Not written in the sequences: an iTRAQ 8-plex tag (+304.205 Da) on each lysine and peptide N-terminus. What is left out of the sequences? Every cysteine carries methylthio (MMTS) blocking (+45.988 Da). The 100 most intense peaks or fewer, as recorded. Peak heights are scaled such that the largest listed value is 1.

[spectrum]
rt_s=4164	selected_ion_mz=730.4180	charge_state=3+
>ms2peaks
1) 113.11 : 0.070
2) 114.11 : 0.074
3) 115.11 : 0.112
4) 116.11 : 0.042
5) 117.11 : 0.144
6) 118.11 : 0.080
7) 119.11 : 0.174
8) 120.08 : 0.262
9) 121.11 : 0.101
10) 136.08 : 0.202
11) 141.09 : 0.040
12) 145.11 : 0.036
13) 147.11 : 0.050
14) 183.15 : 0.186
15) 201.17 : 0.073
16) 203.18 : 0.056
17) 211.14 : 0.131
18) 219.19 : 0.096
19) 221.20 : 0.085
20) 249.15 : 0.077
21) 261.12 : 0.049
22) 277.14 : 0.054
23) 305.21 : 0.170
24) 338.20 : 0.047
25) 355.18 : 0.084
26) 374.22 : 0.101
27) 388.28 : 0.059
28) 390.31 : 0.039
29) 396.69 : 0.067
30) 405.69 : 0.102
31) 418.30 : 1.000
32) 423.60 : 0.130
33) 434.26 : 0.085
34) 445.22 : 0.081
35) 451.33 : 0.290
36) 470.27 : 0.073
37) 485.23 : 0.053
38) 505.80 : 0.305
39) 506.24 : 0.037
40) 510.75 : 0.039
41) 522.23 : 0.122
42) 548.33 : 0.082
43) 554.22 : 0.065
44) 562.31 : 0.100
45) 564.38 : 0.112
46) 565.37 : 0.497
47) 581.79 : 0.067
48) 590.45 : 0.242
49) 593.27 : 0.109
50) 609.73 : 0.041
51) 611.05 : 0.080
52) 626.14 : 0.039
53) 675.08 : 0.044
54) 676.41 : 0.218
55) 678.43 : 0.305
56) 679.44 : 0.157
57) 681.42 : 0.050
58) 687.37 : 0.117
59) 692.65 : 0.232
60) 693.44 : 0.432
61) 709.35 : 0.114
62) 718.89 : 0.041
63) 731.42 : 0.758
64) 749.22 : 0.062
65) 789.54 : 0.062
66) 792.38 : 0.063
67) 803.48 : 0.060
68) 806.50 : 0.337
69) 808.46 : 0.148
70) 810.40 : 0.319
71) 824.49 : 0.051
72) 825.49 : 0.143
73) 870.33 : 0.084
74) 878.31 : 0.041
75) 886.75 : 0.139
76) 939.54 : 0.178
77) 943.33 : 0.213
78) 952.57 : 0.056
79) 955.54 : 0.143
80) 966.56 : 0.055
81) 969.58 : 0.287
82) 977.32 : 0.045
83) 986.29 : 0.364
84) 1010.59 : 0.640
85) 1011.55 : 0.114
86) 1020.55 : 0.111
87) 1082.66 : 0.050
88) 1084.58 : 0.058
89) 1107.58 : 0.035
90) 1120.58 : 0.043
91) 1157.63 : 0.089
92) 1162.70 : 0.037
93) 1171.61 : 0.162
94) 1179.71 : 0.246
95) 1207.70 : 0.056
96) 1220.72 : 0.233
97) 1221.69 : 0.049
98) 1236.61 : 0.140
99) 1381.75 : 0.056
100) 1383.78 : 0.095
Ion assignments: 451.33 y1 | 565.37 y2 | 693.44 y3 | 806.50 y4 | 969.58 y5 | 1082.66 y6 | 1179.71 y7 | 590.45 y7^2 | 886.75 y12^2 | 418.30 b1 | 678.43 b3 | 825.49 b4 | 939.54 b5 | 1010.59 b6 | 505.80 b6^2 | 1107.58 b7 | 554.22 b7^2 | 1220.72 b8 | 611.05 b8^2 | 1383.78 b9 | 692.65 b9^2 | 870.33 b12^2 | 434.26 y1-NH3 | 548.33 y2-NH3 | 676.41 y3-NH3 | 789.54 y4-NH3 | 952.57 y5-NH3 | 1162.70 y7-NH3 | 390.31 a1 | 136.08 imm. Y | 679.44 b3 13C | 1011.55 b6 13C | 1221.69 b8 13C
Top hit: IPYFNAPIYLQNK
P(correct): 0.99
Modified residues: only the fixed ones | Molecular formula: C91[13C]14H161N23[15N]2O25 | Intensity explained: 50% | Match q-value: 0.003 | Precursor neutral mass: 2188.232 Da

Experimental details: Sampled organism(s): Vitis vinifera. Sample conditions: strain: 41B embryogenic cell line; material: nuclei of embryogenic suspension cells; medium: half-strength MS medium with glycerol, maltose and naphthoxyacetic acid; extract: NaCl fraction (nucleosolic proteins); itraq mix: wild type (4 channels) and VvMSA-RNAi (4 channels). Proteolysis was carried out with trypsin. The experiment used LTQ Orbitrap Velos as its mass spectrometer. Fragments were measured at unit resolution, so match them within 0.5 m/z.